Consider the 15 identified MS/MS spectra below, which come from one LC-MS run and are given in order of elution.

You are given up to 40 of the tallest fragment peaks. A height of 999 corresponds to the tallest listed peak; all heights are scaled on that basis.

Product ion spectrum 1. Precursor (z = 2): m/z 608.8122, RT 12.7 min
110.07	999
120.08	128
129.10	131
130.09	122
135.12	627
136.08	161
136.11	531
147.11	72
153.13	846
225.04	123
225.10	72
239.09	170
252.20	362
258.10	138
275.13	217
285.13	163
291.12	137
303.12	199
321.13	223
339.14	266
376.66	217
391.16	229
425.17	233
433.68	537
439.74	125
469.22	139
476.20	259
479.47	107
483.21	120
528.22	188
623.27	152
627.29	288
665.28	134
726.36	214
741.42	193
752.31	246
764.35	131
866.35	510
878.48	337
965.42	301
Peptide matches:
- NSHHFENVVK(+6) [0.99]
Precursor error: +0.5 ppm
Backbone bonds with an ion: 7 of 9
Peaks accounted for:
110.07	999	imm. H
120.08	128	imm. F
129.10	131	?
130.09	122	?
135.12	627	y1-H2O
136.08	161	?
136.11	531	y1-NH3
147.11	72	?
153.13	846	y1
225.04	123	?
225.10	72	internal SH
239.09	170	?
252.20	362	y2
258.10	138	?
275.13	217	internal HH
285.13	163	internal HF
291.12	137	?
303.12	199	?
321.13	223	b3-H2O
339.14	266	b3
376.66	217	b6++
391.16	229	internal FEN
425.17	233	b7-NH3++
433.68	537	b7++
439.74	125	y7++
469.22	139	?
476.20	259	b4
479.47	107	?
483.21	120	b8++
528.22	188	internal HFEN
623.27	152	b5
627.29	288	?
665.28	134	?
726.36	214	?
741.42	193	y6
752.31	246	b6
764.35	131	?
866.35	510	b7
878.48	337	y7
965.42	301	b8

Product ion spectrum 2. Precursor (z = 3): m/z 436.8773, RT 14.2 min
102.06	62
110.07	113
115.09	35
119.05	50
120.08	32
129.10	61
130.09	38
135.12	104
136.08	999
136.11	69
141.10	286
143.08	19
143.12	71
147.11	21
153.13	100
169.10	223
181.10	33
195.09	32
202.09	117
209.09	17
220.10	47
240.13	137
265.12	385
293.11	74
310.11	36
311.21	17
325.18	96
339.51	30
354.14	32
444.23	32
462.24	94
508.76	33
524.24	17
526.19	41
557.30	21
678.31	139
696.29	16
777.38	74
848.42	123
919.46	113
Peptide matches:
- YEPAAVSEHGDK(+6) [0.99]
Precursor error: +0.9 ppm
Backbone bonds with an ion: 8 of 11
Peaks accounted for:
102.06	62	imm. E
110.07	113	imm. H
115.09	35	internal AA-CO
119.05	50	?
120.08	32	?
129.10	61	?
130.09	38	?
135.12	104	y1-H2O
136.08	999	imm. Y
136.11	69	y1-NH3
141.10	286	internal PA-CO
143.08	19	internal AA
143.12	71	?
147.11	21	?
153.13	100	y1
169.10	223	internal PA
181.10	33	?
195.09	32	internal HG
202.09	117	?
209.09	17	?
220.10	47	?
240.13	137	internal PAA
265.12	385	a2
293.11	74	b2
310.11	36	internal HGD
311.21	17	?
325.18	96	y3
339.51	30	y10+++
354.14	32	internal SEH
444.23	32	y4-H2O
462.24	94	y4
508.76	33	y10++
524.24	17	?
526.19	41	?
557.30	21	?
678.31	139	y6
696.29	16	?
777.38	74	y7
848.42	123	y8
919.46	113	y9

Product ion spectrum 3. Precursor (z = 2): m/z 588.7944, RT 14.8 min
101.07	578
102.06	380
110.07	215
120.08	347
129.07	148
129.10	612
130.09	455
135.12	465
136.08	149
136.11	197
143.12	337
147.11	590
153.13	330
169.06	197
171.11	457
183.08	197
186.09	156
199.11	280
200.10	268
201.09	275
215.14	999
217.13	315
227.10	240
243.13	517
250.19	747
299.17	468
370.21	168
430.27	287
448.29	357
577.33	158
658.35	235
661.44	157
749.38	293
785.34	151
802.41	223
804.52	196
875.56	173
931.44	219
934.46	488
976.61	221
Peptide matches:
- LEGQGDEPTPK(+6) [0.99]
Precursor error: -2.0 ppm
Backbone bonds with an ion: 6 of 10
Peaks accounted for:
101.07	578	imm. Q
102.06	380	imm. E
110.07	215	?
120.08	347	?
129.07	148	?
129.10	612	?
130.09	455	?
135.12	465	y1-H2O
136.08	149	?
136.11	197	y1-NH3
143.12	337	?
147.11	590	?
153.13	330	y1
169.06	197	?
171.11	457	?
183.08	197	?
186.09	156	?
199.11	280	?
200.10	268	?
201.09	275	?
215.14	999	a2
217.13	315	?
227.10	240	?
243.13	517	b2
250.19	747	y2
299.17	468	?
370.21	168	?
430.27	287	y4-H2O
448.29	357	y4
577.33	158	y5
658.35	235	?
661.44	157	?
749.38	293	y7
785.34	151	?
802.41	223	?
804.52	196	?
875.56	173	?
931.44	219	?
934.46	488	y9
976.61	221	?

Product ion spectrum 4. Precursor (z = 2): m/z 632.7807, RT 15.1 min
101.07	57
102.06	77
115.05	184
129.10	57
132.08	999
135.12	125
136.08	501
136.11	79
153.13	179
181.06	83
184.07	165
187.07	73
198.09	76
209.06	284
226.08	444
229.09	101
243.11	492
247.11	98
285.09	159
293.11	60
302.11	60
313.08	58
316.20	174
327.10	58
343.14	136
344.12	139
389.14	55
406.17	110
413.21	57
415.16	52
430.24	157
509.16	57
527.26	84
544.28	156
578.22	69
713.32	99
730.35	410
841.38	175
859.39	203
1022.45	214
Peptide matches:
- NQYEGENNYK(+6) [0.99]
Precursor error: +0.4 ppm
Backbone bonds with an ion: 7 of 9
Peaks accounted for:
101.07	57	imm. Q
102.06	77	imm. E
115.05	184	?
129.10	57	?
132.08	999	?
135.12	125	y1-H2O
136.08	501	imm. Y
136.11	79	y1-NH3
153.13	179	y1
181.06	83	?
184.07	165	?
187.07	73	internal EG
198.09	76	?
209.06	284	?
226.08	444	b2-NH3
229.09	101	internal NN
243.11	492	b2
247.11	98	?
285.09	159	?
293.11	60	internal YE
302.11	60	?
313.08	58	?
316.20	174	y2
327.10	58	?
343.14	136	?
344.12	139	?
389.14	55	b3-NH3
406.17	110	b3
413.21	57	y3-NH3
415.16	52	internal GENN
430.24	157	y3
509.16	57	?
527.26	84	y4-NH3
544.28	156	y4
578.22	69	?
713.32	99	y6-NH3
730.35	410	y6
841.38	175	y7-H2O
859.39	203	y7
1022.45	214	y8

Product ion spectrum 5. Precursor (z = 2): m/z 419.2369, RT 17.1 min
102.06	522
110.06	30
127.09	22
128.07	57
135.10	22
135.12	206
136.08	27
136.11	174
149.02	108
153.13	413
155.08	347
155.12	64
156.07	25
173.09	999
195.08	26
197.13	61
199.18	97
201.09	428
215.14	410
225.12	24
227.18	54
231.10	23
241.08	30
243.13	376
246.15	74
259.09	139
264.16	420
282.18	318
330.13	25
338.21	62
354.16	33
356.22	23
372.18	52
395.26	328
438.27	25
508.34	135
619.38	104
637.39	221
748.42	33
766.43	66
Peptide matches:
- AEEILEK(+6) [0.99]
Precursor error: +0.7 ppm
Backbone bonds with an ion: 6 of 6
Peaks accounted for:
102.06	522	imm. E
110.06	30	?
127.09	22	?
128.07	57	?
135.10	22	?
135.12	206	y1-H2O
136.08	27	?
136.11	174	y1-NH3
149.02	108	?
153.13	413	y1
155.08	347	?
155.12	64	?
156.07	25	?
173.09	999	a2
195.08	26	?
197.13	61	?
199.18	97	internal IL-CO
201.09	428	b2
215.14	410	internal EI-CO
225.12	24	internal EI-H2O
227.18	54	internal IL
231.10	23	internal EE-CO
241.08	30	internal EE-H2O
243.13	376	internal EI
246.15	74	?
259.09	139	internal EE
264.16	420	y2-H2O
282.18	318	y2
330.13	25	b3
338.21	62	internal EIL-H2O
354.16	33	internal EEI-H2O
356.22	23	internal EIL
372.18	52	internal EEI
395.26	328	y3
438.27	25	?
508.34	135	y4
619.38	104	y5-H2O
637.39	221	y5
748.42	33	y6-H2O
766.43	66	y6

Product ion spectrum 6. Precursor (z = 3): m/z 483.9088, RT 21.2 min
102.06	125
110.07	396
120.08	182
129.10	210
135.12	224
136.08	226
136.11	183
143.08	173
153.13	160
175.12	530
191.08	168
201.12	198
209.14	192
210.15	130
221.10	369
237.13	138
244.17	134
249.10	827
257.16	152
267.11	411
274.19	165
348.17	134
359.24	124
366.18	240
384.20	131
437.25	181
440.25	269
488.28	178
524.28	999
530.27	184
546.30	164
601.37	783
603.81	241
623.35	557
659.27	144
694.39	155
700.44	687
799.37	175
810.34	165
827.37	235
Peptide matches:
- NEN(deam)RGSPAVSYVR [0.95]
Precursor error: +2.6 ppm
Backbone bonds with an ion: 9 of 12
Peaks accounted for:
102.06	125	imm. E
110.07	396	?
120.08	182	?
129.10	210	?
135.12	224	?
136.08	226	imm. Y
136.11	183	?
143.08	173	?
153.13	160	?
175.12	530	y1
191.08	168	?
201.12	198	?
209.14	192	?
210.15	130	?
221.10	369	?
237.13	138	?
244.17	134	?
249.10	827	?
257.16	152	y2-NH3
267.11	411	?
274.19	165	y2
348.17	134	?
359.24	124	?
366.18	240	?
384.20	131	?
437.25	181	y3
440.25	269	?
488.28	178	?
524.28	999	y4
530.27	184	?
546.30	164	y10++
601.37	783	?
603.81	241	y11++
623.35	557	y5
659.27	144	b6
694.39	155	y6
700.44	687	?
799.37	175	a8
810.34	165	b8-NH3
827.37	235	b8

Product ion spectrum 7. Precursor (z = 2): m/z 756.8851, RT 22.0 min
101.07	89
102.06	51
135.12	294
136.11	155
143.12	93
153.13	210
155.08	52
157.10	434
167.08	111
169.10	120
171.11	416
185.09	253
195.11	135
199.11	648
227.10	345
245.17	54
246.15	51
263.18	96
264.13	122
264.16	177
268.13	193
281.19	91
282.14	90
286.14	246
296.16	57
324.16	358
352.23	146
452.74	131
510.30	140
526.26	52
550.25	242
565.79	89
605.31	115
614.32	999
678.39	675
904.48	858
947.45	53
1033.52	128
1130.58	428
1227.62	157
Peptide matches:
- TPSPPEPEPAGTAQK(+6) [0.99]
Precursor error: -0.4 ppm
Backbone bonds with an ion: 10 of 14
Peaks accounted for:
101.07	89	imm. Q
102.06	51	imm. E
135.12	294	y1-H2O
136.11	155	y1-NH3
143.12	93	?
153.13	210	y1
155.08	52	?
157.10	434	internal PS-CO
167.08	111	internal PS-H2O
169.10	120	internal PA
171.11	416	a2
185.09	253	internal PS
195.11	135	internal PP
199.11	648	b2
227.10	345	internal PE
245.17	54	?
246.15	51	?
263.18	96	y2-H2O
264.13	122	internal PSP-H2O
264.16	177	y2-NH3
268.13	193	b3-H2O
281.19	91	y2
282.14	90	internal PSP
286.14	246	b3
296.16	57	?
324.16	358	internal PPE
352.23	146	y3
452.74	131	y9++
510.30	140	y5
526.26	52	internal PAGTAQ
550.25	242	internal PPEPE
565.79	89	y11++
605.31	115	y12-H2O++
614.32	999	y12++
678.39	675	y7
904.48	858	y9
947.45	53	?
1033.52	128	y10
1130.58	428	y11
1227.62	157	y12

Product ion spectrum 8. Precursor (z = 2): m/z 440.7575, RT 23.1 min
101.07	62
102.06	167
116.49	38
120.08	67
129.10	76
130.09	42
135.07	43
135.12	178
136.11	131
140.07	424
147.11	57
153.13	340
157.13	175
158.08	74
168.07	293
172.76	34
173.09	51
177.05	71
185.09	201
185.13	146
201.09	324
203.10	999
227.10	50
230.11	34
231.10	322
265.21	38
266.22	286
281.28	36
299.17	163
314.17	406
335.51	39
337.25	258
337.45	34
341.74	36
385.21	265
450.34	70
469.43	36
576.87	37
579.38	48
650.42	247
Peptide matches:
- TEAEIALK(+6) [0.99]
Precursor error: -0.5 ppm
Backbone bonds with an ion: 6 of 7
Peaks accounted for:
101.07	62	?
102.06	167	imm. E
116.49	38	?
120.08	67	?
129.10	76	?
130.09	42	?
135.07	43	?
135.12	178	y1-H2O
136.11	131	y1-NH3
140.07	424	?
147.11	57	?
153.13	340	y1
157.13	175	internal IA-CO
158.08	74	?
168.07	293	?
172.76	34	?
173.09	51	internal EA-CO
177.05	71	?
185.09	201	?
185.13	146	internal IA
201.09	324	internal EA
203.10	999	a2
227.10	50	?
230.11	34	?
231.10	322	b2
265.21	38	?
266.22	286	y2
281.28	36	?
299.17	163	?
314.17	406	internal AEI
335.51	39	?
337.25	258	y3
337.45	34	?
341.74	36	?
385.21	265	internal AEIA
450.34	70	y4
469.43	36	?
576.87	37	?
579.38	48	y5
650.42	247	y6

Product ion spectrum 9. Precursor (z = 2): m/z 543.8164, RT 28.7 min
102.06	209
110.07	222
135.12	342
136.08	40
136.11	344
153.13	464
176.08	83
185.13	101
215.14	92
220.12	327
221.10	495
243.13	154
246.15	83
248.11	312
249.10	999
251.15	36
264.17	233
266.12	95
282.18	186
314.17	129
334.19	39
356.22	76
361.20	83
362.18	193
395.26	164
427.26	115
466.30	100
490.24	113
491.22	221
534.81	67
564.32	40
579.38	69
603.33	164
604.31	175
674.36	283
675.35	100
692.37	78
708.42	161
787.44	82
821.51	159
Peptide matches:
- QHIELALEK(+6) [0.99]
Precursor error: +0.6 ppm
Backbone bonds with an ion: 7 of 8
Peaks accounted for:
102.06	209	imm. E
110.07	222	imm. H
135.12	342	y1-H2O
136.08	40	?
136.11	344	y1-NH3
153.13	464	y1
176.08	83	?
185.13	101	internal LA
215.14	92	internal IE-CO
220.12	327	?
221.10	495	?
243.13	154	internal IE
246.15	83	?
248.11	312	b2-H2O
249.10	999	b2-NH3
251.15	36	internal HI
264.17	233	y2-H2O
266.12	95	b2
282.18	186	y2
314.17	129	internal ELA
334.19	39	?
356.22	76	internal IEL
361.20	83	b3-H2O
362.18	193	b3-NH3
395.26	164	y3
427.26	115	internal IELA
466.30	100	y4
490.24	113	b4-H2O
491.22	221	b4-NH3
534.81	67	p-H2O++
564.32	40	?
579.38	69	y5
603.33	164	b5-H2O
604.31	175	b5-NH3
674.36	283	b6-H2O
675.35	100	b6-NH3
692.37	78	b6
708.42	161	y6
787.44	82	b7-H2O
821.51	159	y7

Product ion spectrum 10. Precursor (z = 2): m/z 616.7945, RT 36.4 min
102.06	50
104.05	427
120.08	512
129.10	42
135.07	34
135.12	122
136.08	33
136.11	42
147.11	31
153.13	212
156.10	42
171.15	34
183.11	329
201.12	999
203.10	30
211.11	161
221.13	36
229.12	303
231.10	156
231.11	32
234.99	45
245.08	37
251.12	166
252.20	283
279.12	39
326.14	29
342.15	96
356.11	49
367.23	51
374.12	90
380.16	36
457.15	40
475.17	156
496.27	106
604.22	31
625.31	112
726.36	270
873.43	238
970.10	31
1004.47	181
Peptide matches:
- EVMFTEEDVK(+6) [0.99]
Precursor error: +0.5 ppm
Backbone bonds with an ion: 8 of 9
Peaks accounted for:
102.06	50	a1
104.05	427	imm. M
120.08	512	imm. F
129.10	42	?
135.07	34	?
135.12	122	y1-H2O
136.08	33	?
136.11	42	y1-NH3
147.11	31	?
153.13	212	y1
156.10	42	?
171.15	34	?
183.11	329	?
201.12	999	a2
203.10	30	internal TE-CO
211.11	161	b2-H2O
221.13	36	?
229.12	303	b2
231.10	156	internal TE
231.11	32	internal VM
234.99	45	?
245.08	37	internal ED
251.12	166	internal MF-CO
252.20	283	y2
279.12	39	internal MF
326.14	29	?
342.15	96	b3-H2O
356.11	49	internal EED-H2O
367.23	51	y3
374.12	90	internal EED
380.16	36	internal MFT
457.15	40	?
475.17	156	internal TEED
496.27	106	y4
604.22	31	?
625.31	112	y5
726.36	270	y6
873.43	238	y7
970.10	31	?
1004.47	181	y8

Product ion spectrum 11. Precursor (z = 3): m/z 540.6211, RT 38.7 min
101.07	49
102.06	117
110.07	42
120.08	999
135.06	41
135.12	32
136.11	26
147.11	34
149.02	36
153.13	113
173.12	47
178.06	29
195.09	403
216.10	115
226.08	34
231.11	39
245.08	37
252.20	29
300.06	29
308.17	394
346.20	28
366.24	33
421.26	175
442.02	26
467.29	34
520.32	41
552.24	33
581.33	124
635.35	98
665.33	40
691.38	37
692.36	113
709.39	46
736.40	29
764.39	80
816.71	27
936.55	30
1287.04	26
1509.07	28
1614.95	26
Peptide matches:
- GHILVDEFQNTNVK(+6) [0.99]
Precursor error: +0.3 ppm
Backbone bonds with an ion: 12 of 13
Peaks accounted for:
101.07	49	imm. Q
102.06	117	imm. E
110.07	42	imm. H
120.08	999	imm. F
135.06	41	?
135.12	32	y1-H2O
136.11	26	y1-NH3
147.11	34	?
149.02	36	?
153.13	113	y1
173.12	47	?
178.06	29	?
195.09	403	b2
216.10	115	internal NT
226.08	34	?
231.11	39	?
245.08	37	internal DE
252.20	29	y2
300.06	29	?
308.17	394	b3
346.20	28	y6-H2O++
366.24	33	y3
421.26	175	b4
442.02	26	?
467.29	34	y4
520.32	41	b5
552.24	33	?
581.33	124	y5
635.35	98	b6
665.33	40	?
691.38	37	y6-H2O
692.36	113	y6-NH3
709.39	46	y6
736.40	29	a7
764.39	80	b7
816.71	27	?
936.55	30	?
1287.04	26	?
1509.07	28	?
1614.95	26	?

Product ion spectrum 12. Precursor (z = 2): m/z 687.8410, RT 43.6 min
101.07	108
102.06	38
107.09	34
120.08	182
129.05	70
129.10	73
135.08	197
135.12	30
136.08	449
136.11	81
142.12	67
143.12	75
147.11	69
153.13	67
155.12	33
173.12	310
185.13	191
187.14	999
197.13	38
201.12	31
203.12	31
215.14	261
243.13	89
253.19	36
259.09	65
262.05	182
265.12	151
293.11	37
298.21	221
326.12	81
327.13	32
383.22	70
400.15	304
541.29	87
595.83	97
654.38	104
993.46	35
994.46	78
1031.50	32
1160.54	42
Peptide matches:
- TLEDFDLGTTEK(+6) [0.99]
Precursor error: +1.2 ppm
Backbone bonds with an ion: 6 of 11
Peaks accounted for:
101.07	108	?
102.06	38	imm. E
107.09	34	?
120.08	182	imm. F
129.05	70	?
129.10	73	?
135.08	197	?
135.12	30	y1-H2O
136.08	449	?
136.11	81	y1-NH3
142.12	67	?
143.12	75	?
147.11	69	?
153.13	67	y1
155.12	33	?
173.12	310	?
185.13	191	?
187.14	999	a2
197.13	38	b2-H2O
201.12	31	?
203.12	31	?
215.14	261	b2
243.13	89	?
253.19	36	?
259.09	65	?
262.05	182	?
265.12	151	?
293.11	37	?
298.21	221	?
326.12	81	?
327.13	32	?
383.22	70	y3
400.15	304	?
541.29	87	y5
595.83	97	?
654.38	104	y6
993.46	35	?
994.46	78	?
1031.50	32	y9
1160.54	42	y10

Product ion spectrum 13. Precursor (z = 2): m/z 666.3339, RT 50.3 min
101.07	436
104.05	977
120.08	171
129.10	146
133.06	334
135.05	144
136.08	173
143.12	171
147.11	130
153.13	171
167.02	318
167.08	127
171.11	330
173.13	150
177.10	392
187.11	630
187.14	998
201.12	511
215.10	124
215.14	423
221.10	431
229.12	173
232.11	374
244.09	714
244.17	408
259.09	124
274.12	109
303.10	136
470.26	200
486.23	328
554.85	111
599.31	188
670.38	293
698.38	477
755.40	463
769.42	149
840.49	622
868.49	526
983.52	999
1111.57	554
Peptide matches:
- DVDRIVGLDQMA [0.99]
Precursor error: -1.4 ppm
Backbone bonds with an ion: 8 of 11
Specificity: one end was not made by the enzyme
Peaks accounted for:
101.07	436	imm. Q
104.05	977	imm. M
120.08	171	?
129.10	146	?
133.06	334	?
135.05	144	?
136.08	173	?
143.12	171	internal GL-CO
147.11	130	?
153.13	171	?
167.02	318	?
167.08	127	?
171.11	330	internal GL
173.13	150	?
177.10	392	?
187.11	630	a2
187.14	998	?
201.12	511	internal LD-CO
215.10	124	b2
215.14	423	?
221.10	431	y2
229.12	173	internal LD
232.11	374	?
244.09	714	internal DQ
244.17	408	?
259.09	124	?
274.12	109	?
303.10	136	?
470.26	200	?
486.23	328	b4
554.85	111	?
599.31	188	b5
670.38	293	a6
698.38	477	b6
755.40	463	b7
769.42	149	?
840.49	622	a8
868.49	526	b8
983.52	999	b9
1111.57	554	b10

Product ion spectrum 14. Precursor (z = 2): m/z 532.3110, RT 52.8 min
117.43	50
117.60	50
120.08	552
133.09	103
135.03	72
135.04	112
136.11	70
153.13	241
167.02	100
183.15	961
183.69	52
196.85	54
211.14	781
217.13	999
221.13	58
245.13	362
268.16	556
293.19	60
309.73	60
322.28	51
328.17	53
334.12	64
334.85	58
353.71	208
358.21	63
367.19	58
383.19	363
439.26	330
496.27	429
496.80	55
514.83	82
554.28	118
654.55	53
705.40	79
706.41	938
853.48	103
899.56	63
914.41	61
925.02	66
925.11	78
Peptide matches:
- LPFPIIDDK(+6) [0.99]
Precursor error: +1.7 ppm
Backbone bonds with an ion: 6 of 8
Peaks accounted for:
117.43	50	?
117.60	50	?
120.08	552	imm. F
133.09	103	?
135.03	72	?
135.04	112	?
136.11	70	y1-NH3
153.13	241	y1
167.02	100	?
183.15	961	a2
183.69	52	?
196.85	54	?
211.14	781	b2
217.13	999	internal PF-CO
221.13	58	?
245.13	362	internal PF
268.16	556	y2
293.19	60	?
309.73	60	?
322.28	51	?
328.17	53	?
334.12	64	?
334.85	58	?
353.71	208	y6++
358.21	63	b3
367.19	58	?
383.19	363	y3
439.26	330	internal PIID
496.27	429	y4
496.80	55	?
514.83	82	?
554.28	118	internal PIIDD
654.55	53	?
705.40	79	?
706.41	938	y6
853.48	103	y7
899.56	63	?
914.41	61	?
925.02	66	?
925.11	78	?

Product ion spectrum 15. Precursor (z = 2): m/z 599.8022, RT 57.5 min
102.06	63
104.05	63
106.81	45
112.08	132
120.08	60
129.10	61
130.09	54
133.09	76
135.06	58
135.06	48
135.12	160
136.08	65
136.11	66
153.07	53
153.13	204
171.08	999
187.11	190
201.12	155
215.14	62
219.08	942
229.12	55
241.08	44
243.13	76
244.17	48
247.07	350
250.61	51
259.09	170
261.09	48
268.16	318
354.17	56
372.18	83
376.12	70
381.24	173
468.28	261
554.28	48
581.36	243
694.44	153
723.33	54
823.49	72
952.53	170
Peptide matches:
- DMEELLSLDK(+6) [0.99]
Precursor error: +0.3 ppm
Backbone bonds with an ion: 8 of 9
Peaks accounted for:
102.06	63	imm. E
104.05	63	imm. M
106.81	45	?
112.08	132	?
120.08	60	?
129.10	61	?
130.09	54	?
133.09	76	?
135.06	58	?
135.06	48	?
135.12	160	y1-H2O
136.08	65	?
136.11	66	y1-NH3
153.07	53	?
153.13	204	y1
171.08	999	?
187.11	190	?
201.12	155	internal LS
215.14	62	internal EL-CO
219.08	942	a2
229.12	55	internal LD
241.08	44	internal EE-H2O
243.13	76	internal EL
244.17	48	?
247.07	350	b2
250.61	51	?
259.09	170	internal EE
261.09	48	internal ME
268.16	318	y2
354.17	56	internal EEL-H2O
372.18	83	internal EEL
376.12	70	b3
381.24	173	y3
468.28	261	y4
554.28	48	?
581.36	243	y5
694.44	153	y6
723.33	54	?
823.49	72	y7
952.53	170	y8

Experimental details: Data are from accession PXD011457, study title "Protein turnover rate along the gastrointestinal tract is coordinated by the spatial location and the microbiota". Derived from Mus musculus. Conditions of this sample: treatment: germ-free. Digest: trypsin. Fragmented using HCD.